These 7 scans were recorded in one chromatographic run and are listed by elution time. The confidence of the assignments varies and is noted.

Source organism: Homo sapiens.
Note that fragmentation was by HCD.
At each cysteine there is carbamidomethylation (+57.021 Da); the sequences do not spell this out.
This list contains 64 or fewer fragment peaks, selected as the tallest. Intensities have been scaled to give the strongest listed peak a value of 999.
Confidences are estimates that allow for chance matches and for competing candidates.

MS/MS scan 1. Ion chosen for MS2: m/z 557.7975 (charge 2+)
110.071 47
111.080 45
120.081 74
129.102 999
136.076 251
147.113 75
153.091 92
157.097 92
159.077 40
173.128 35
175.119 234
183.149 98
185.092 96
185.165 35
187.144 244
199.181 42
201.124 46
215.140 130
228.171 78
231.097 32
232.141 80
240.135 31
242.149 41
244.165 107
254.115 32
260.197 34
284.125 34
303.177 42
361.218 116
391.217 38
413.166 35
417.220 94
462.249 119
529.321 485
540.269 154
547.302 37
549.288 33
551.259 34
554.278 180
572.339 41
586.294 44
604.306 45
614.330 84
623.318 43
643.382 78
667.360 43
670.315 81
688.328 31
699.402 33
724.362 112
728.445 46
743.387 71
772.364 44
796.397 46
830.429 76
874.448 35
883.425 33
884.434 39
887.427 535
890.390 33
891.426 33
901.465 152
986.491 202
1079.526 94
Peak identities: [(175.119, "y1 +R"), (361.218, "y3 +SV"), (623.318, "y5 +FN(deam)"), (724.362, "y6 +T"), (887.427, "y7 +Y"), (986.491, "y8 +V"), (228.171, "b2 +KV"), (549.288, "prec-NH3^2"), (120.081, "imm F"), (136.076, "imm Y")]
Call: KVYTFN(deam)SVR (very high)

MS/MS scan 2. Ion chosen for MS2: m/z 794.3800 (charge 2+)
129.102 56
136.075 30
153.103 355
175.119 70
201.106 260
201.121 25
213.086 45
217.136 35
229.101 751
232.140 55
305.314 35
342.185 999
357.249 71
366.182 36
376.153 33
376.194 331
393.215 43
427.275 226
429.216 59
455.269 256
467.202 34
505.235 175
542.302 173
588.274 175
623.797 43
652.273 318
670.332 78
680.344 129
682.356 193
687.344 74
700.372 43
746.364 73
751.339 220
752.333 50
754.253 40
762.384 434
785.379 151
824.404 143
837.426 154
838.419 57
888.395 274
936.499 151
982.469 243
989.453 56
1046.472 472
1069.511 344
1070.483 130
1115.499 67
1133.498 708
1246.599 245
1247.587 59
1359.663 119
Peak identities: [(175.119, "y1 +R"), (232.140, "y2 +G"), (376.194, "y4 +GS"), (505.235, "y5 +E"), (652.273, "y6 +M(ox)"), (751.339, "y7 +V"), (888.395, "y8 +H"), (989.453, "y9 +T"), (1046.472, "y10 +G"), (1133.498, "y11 +S"), (1246.599, "y12 +L"), (623.797, "y12^2"), (1359.663, "y13 +L"), (680.344, "y13^2"), (229.101, "b2 +PM"), (342.185, "b3 +L"), (455.269, "b4 +L"), (542.302, "b5 +S"), (700.372, "b7 +GT"), (837.426, "b8 +H"), (936.499, "b9 +V"), (588.274, "y6-CH4SO"), (687.344, "y7-CH4SO"), (824.404, "y8-CH4SO"), (982.469, "y10-CH4SO"), (1069.511, "y11-CH4SO"), (1115.499, "y11-H2O"), (682.356, "b7-H2O"), (201.106, "a2"), (427.275, "a4"), (762.384, "prec-CH4SO^2"), (785.379, "prec-H2O^2"), (376.153, "VM(ox)E internal")]
Call: PMLLSGTHVM(ox)EGSGR (high)

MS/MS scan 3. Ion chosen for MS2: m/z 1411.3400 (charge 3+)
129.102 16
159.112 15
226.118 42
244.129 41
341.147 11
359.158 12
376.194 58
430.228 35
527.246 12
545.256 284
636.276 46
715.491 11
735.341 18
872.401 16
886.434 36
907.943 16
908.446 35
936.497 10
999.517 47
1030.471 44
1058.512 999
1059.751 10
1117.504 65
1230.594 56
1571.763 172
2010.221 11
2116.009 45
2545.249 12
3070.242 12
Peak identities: [(376.194, "y4"), (636.276, "y6 +ME"), (735.341, "y7 +V"), (872.401, "y8 +H"), (1030.471, "y10 +GT"), (1117.504, "y11 +S"), (1230.594, "y12 +L"), (1571.763, "y15 +PML"), (907.943, "y17^2 +KD"), (2116.009, "y20 +SVD"), (1058.512, "y20^2"), (244.129, "DK internal"), (359.158, "DKD internal"), (430.228, "KSVD internal")]
Call: N(deam)DLKIDESSLTGESDQVRKSVDKDPMLLSGTHVMEGSGR (low); alternatively NDLKIDESSLTGESDQVRKSVDKDPMLLSGTHVMEGSGR with an M+1 precursor (very low); alternatively NDLKIDESSLTGESDQ(deam)VRKSVDKDPMLLSGTHVMEGSGR (very low)

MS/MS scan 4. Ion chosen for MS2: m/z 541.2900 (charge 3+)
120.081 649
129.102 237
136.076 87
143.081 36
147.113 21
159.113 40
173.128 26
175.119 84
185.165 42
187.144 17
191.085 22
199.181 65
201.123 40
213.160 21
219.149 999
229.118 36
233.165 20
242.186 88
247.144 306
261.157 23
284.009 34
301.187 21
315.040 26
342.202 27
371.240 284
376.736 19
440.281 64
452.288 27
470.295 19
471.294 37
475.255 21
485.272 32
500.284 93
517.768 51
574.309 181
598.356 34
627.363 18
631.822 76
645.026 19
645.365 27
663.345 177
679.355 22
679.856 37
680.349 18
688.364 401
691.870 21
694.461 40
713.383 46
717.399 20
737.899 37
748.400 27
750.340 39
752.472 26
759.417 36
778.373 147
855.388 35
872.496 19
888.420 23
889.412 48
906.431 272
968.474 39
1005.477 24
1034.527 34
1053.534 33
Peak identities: [(175.119, "y1 +R"), (371.240, "y3 +PV"), (500.284, "y4 +E"), (663.345, "y5 +Y"), (778.373, "y6 +D"), (906.431, "y7 +Q"), (1034.527, "y8 +K"), (517.768, "y8^2"), (574.309, "y9^2 +L"), (631.822, "y10^2 +D"), (688.364, "y11^2 +L"), (737.899, "y12^2 +V"), (247.144, "b2 +FV"), (475.255, "b4 +LD"), (888.420, "y7-H2O"), (889.412, "y7-NH3"), (679.355, "y11-H2O^2"), (679.856, "y11-NH3^2"), (219.149, "a2"), (185.165, "VL-CO internal"), (201.123, "LD-CO internal"), (213.160, "VL internal"), (229.118, "LD internal"), (242.186, "LK internal"), (342.202, "LDL internal"), (470.295, "LDLK internal"), (485.272, "DLKQ internal"), (120.081, "imm F"), (136.076, "imm Y")]
Call: FVLDLKQDYEPVR (very high)

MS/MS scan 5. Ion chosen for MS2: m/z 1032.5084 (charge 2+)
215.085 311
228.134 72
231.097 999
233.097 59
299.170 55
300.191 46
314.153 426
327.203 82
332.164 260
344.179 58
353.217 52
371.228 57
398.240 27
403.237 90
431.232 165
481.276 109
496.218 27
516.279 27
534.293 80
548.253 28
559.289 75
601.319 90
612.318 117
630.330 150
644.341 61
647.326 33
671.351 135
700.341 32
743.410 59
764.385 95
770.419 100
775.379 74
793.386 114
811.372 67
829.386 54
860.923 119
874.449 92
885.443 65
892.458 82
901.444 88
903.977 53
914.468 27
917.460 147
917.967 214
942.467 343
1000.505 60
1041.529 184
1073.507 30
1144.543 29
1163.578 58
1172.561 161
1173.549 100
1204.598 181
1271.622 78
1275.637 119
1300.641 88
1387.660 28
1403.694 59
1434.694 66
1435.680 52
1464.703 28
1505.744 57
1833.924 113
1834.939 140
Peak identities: [(231.097, "y2 +PD"), (344.179, "y3 +I"), (601.319, "y5 +KE"), (764.385, "y6 +Y"), (901.444, "y7 +H"), (1000.505, "y8 +V"), (1172.561, "y10 +GD"), (1271.622, "y11 +V"), (1434.694, "y12 +Y"), (1505.744, "y13 +A"), (233.097, "b2 +MT"), (332.164, "b3 +V"), (431.232, "b4 +V"), (559.289, "b5 +Q"), (630.330, "b6 +A"), (793.386, "b7 +Y"), (892.458, "b8 +V"), (1163.578, "b11 +GDV"), (1300.641, "b12 +H"), (860.923, "b15^2 +YKE"), (1833.924, "b16 +I"), (917.460, "b16^2"), (215.085, "b2-H2O"), (314.153, "b3-H2O"), (612.318, "b6-H2O"), (775.379, "b7-H2O"), (874.449, "b8-H2O"), (403.237, "a4"), (228.134, "VQ internal"), (299.170, "VQA internal"), (300.191, "TVV internal"), (327.203, "VVQ internal"), (353.217, "KEI-H2O internal"), (371.228, "KEI internal"), (398.240, "VVQA internal"), (534.293, "YKEI internal"), (917.967, "b16^2 isotope"), (1834.939, "b16 isotope")]
Call: MTVVQAYVGDVHYKEIPD (very high)

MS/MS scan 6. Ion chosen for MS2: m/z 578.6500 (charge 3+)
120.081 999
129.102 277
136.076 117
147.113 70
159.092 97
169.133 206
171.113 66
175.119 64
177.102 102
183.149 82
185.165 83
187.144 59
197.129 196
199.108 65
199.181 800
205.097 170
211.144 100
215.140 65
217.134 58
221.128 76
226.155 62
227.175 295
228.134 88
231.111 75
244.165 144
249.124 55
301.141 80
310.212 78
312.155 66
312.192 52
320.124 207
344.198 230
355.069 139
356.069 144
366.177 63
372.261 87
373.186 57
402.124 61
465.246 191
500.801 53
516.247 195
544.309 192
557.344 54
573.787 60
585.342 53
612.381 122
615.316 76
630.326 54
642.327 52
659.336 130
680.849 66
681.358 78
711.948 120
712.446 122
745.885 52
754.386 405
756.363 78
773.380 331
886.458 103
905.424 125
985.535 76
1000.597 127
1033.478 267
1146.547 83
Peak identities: [(147.113, "y1 +K"), (905.424, "y8"), (1033.478, "y10 +GA"), (573.787, "y11^2 +L"), (630.326, "y12^2 +L"), (680.849, "y13^2 +T"), (754.386, "y14^2 +F"), (227.175, "b2 +II"), (129.102, "y1-H2O"), (199.181, "a2"), (171.113, "LG internal"), (187.144, "TL-CO internal"), (197.129, "TL-H2O internal"), (215.140, "TL internal"), (221.128, "FT-CO internal"), (231.111, "FT-H2O internal"), (249.124, "FT internal"), (120.081, "imm F"), (681.358, "y13^2 isotope")]
Call: IIFTLLGAGGEEEEKK (high)

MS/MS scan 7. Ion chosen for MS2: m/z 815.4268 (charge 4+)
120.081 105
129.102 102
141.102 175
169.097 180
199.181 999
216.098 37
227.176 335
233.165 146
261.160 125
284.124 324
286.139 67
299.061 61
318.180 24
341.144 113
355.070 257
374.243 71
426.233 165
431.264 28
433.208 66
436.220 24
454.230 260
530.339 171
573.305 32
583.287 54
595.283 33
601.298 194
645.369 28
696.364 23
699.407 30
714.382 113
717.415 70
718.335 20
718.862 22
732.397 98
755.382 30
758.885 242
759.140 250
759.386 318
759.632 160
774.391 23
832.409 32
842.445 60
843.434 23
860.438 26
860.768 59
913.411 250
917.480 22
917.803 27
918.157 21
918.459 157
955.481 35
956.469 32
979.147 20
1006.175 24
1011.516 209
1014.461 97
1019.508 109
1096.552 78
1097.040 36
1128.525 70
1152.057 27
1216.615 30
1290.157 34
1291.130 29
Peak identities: [(530.339, "y4"), (645.369, "y5 +D"), (732.397, "y6 +S"), (918.459, "y8 +GE"), (1019.508, "y9 +T"), (436.220, "y12^3 +SSL"), (832.409, "y15^2 +IDE"), (1216.615, "y22^2"), (1290.157, "y23^2 +F"), (860.438, "y23^3"), (955.481, "y26^3 +DGL"), (979.147, "y27^3 +A"), (1011.516, "y28^3 +P"), (758.885, "y28^4"), (227.176, "b2 +LL"), (129.102, "y1-H2O"), (714.382, "y6-H2O"), (843.434, "y7-H2O"), (199.181, "a2"), (284.124, "PAD internal"), (286.139, "DGL internal"), (318.180, "GLF internal"), (341.144, "PADG internal"), (374.243, "LFI internal"), (431.264, "GLFI internal"), (433.208, "DGLF internal"), (454.230, "PADGL internal"), (601.298, "PADGLF internal"), (120.081, "imm F"), (759.140, "y28^4 isotope"), (759.386, "y28^4 2nd isotope"), (759.632, "y28^4 3rd isotope"), (860.768, "y23^3 isotope")]
Call: LLPADGLFIQGNDLKIDESSLTGESDQVRK (high)